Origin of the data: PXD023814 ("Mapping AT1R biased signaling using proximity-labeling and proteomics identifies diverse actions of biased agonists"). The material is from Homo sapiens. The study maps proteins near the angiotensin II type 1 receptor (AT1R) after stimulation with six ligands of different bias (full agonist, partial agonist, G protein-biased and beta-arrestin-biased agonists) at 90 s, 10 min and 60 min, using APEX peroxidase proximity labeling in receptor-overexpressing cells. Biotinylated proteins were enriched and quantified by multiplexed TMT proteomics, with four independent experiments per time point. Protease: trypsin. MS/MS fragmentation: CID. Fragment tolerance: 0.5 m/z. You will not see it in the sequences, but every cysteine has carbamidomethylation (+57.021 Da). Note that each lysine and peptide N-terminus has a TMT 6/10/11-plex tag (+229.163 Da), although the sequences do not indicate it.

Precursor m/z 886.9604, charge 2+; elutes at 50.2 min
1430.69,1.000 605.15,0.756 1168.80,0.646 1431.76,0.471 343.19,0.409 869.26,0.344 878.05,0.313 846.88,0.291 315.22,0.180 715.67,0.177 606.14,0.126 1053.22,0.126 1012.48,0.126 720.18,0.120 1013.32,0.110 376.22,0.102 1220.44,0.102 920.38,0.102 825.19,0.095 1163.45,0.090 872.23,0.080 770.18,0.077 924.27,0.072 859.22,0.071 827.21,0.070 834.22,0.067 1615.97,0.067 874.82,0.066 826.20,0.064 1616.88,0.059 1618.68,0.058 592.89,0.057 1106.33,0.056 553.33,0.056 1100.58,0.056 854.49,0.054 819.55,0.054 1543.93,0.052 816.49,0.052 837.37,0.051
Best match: LPLGGWAEDGQSASR
Estimated probability: 99%
Lower-ranked matches: none found
PTMs: only the fixed ones | Monoisotopic mass: 1771.9056 Da | Precursor error: +0.4 ppm | Explained intensity: 69% | Cleavages seen: 8 of 14 | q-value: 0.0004 | Source protein: Autophagy-related protein 9A (ATG9A, Q7Z3C6) | Residues: 804-818 | Measured neutral mass: 1771.906 Da
Marked peaks: [(1430.69, "y14"), (605.15, "y6"), (1168.80, "b9"), (1431.76, "y14 iso1"), (343.19, "b1"), (878.05, "parent-H2O^2"), (315.22, "a1"), (715.67, "y14^2"), (606.14, "y6 iso1"), (1053.22, "b8"), (720.18, "y7"), (1220.44, "y12"), (920.38, "y9"), (1163.45, "y11"), (924.27, "b7"), (1106.33, "y10"), (553.33, "b3")]